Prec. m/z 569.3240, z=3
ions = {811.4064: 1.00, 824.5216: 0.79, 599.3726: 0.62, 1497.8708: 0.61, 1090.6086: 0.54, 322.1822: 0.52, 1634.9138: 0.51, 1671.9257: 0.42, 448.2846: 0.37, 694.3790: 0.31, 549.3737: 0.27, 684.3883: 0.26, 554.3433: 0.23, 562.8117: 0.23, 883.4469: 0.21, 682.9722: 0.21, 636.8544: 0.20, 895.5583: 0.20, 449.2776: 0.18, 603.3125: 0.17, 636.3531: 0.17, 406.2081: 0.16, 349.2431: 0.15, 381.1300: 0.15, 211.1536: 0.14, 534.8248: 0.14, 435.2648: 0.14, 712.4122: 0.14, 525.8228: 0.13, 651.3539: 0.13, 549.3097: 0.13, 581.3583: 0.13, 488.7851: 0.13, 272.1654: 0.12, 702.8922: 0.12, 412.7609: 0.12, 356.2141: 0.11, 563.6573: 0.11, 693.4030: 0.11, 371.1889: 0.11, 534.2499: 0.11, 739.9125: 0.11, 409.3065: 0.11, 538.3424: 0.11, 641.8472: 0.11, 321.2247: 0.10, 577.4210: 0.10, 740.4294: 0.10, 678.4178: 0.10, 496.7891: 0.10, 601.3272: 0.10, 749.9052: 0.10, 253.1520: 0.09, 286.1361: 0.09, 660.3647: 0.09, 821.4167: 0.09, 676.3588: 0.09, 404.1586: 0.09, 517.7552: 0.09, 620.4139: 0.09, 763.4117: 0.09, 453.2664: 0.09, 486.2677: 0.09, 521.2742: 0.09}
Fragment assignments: 599.3726 y5; 824.5216 y7 +PK; 412.7609 y7^2+; 895.5583 y8 +A; 448.2846 y8^2+; 562.8117 y10^2+ +ND; 636.3531 y11^2+ +F; 1497.8708 y13 +LL; 1634.9138 y14 +H; 322.1822 b3 +AHL; 435.2648 b4 +L; 811.4064 b7 +FND; 406.2081 b7^2+; 581.3583 y5-H2O; 496.7891 y9-H2O^2+; 684.3883 y12-NH3^2+; 740.4294 y13-H2O^2+; 563.6573 p-NH3^3+; 356.2141 int. LLE; 453.2664 int. PLLE; 549.3737 int. PKPLL; 678.4178 int. PKPLLE; 636.8544 y11^2+ iso1
What it could be:
- AHLLFNDAPKPLLEK (prob. 99%)
Modifications: none
Formula: C80H128N20O21
Mass error: -3.6 ppm
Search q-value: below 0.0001
From protein: HerA helicase-related ATPase (CCNA_00088, A0A0H3C2P9)
Measured neutral mass: 1704.950 Da

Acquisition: In terms of species, the sample is from Caulobacter vibrioides NA1000. Sample conditions: strain: NA1000; medium: PYE. The proteins underwent trypsin digestion. Which instrument? timsTOF Pro.